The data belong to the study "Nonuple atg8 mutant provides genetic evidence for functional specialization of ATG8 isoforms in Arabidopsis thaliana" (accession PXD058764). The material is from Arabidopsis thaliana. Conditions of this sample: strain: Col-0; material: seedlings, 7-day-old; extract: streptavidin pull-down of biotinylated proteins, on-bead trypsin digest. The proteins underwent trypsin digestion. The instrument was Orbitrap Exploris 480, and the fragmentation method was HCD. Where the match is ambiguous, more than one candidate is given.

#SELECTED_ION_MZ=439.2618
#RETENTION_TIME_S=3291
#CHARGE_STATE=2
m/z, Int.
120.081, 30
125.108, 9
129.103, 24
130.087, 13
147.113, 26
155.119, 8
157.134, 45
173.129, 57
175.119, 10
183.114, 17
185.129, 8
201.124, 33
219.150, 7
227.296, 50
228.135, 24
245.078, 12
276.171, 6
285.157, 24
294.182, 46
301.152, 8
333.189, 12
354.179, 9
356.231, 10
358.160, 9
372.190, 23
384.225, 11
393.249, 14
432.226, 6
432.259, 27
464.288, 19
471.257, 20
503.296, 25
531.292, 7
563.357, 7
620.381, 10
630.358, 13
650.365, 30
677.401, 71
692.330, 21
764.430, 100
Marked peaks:
y8 764.430
y7 677.401
a2 173.129
y2 294.182
b2 201.124
immonium F 120.081
y1 147.113
y1-H2O 129.103
int. GGVA 285.157
int. GVA 228.135
y4 464.288
b2-H2O 183.114
y3 393.249
y1-NH3 130.087
y6 620.381
int. SGGV 301.152
y5 563.357
y2-H2O 276.171
Sequences that fit:
* LSGGVAVFK [0.99]
PTMs: none
Error: +2.4 ppm
Bond coverage: 8 of 8
Measured neutral mass: 876.509 Da
Stretches of unproven order: none